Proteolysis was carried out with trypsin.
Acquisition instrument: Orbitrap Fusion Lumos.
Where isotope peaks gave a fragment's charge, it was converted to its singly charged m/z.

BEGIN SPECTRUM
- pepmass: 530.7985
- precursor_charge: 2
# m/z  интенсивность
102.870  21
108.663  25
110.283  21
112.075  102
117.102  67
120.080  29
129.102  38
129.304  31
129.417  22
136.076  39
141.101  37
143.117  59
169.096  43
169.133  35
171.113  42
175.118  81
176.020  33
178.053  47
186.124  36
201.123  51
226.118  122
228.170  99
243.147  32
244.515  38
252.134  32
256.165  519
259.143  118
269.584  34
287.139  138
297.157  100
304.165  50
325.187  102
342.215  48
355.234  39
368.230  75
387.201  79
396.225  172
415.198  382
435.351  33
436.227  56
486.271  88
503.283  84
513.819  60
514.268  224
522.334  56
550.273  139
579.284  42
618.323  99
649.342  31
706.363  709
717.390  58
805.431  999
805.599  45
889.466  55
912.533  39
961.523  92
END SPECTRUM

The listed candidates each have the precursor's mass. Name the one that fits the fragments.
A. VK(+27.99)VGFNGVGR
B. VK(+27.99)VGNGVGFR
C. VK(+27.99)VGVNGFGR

The answer is C, VK(+27.99)VGVNGFGR.

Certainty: 0.90
Marked peaks:
120.080: imm. F
175.118: y1
228.170: a2
256.165: b2
355.234: b3
436.227: y4
550.273: y5
649.342: y6
706.363: y7
805.431: y8
961.523: y9